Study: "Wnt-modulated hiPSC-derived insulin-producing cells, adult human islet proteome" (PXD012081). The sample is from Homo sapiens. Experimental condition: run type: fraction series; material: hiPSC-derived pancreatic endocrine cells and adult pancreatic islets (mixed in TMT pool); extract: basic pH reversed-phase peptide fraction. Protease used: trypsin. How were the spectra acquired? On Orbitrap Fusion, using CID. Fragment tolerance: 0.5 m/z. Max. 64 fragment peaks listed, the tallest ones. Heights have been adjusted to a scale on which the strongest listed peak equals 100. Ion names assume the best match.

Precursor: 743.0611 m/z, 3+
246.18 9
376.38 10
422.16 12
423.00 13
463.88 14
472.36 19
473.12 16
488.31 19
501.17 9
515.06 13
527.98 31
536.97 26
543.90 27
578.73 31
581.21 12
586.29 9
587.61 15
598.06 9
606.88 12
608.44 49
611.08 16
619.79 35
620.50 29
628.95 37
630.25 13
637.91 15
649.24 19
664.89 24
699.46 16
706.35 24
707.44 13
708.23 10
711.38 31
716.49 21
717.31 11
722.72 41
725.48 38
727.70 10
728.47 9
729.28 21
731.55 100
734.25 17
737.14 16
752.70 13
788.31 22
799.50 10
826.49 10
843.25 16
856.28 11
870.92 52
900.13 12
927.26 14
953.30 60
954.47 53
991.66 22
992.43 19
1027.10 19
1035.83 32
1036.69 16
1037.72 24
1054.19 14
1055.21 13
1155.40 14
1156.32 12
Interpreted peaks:
y3 +YYR: 501.17
y4 +E: 630.25
y6 +LI: 856.28
y7 +P: 953.30
y8²⁺ +T: 527.98
y9²⁺ +T: 578.73
b2 +(+229.16)-LQ(+0.98): 472.36
b4 +AY: 706.35
b5²⁺ +H: 422.16
b7²⁺ +TQ: 536.97
b8²⁺ +T: 587.61
b9²⁺ +T: 637.91
b12²⁺ +PLI: 799.50
b15²⁺ +EYY: 1027.10
b5-NH3: 826.49
y15³⁺ or b9-H2O²⁺: 628.95
y13²⁺ or b5: 843.25
precursor-H2O³⁺: 737.14
b4 M+1: 707.44
Best match: (+229.16)-LQ(+0.98)AYHTQTTPLIEYYR - high
Molecular formula: C100[13C]4H156N23[15N]O30; Precursor mass error: +4.1 ppm; Cleavages seen: 10 of 15; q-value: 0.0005; From protein: Adenylate kinase 2, mitochondrial (AK2, P54819); Measured neutral mass: 2226.161 Da; Stretches of unproven order: L1-Q2, A3-Y4, T6-Q7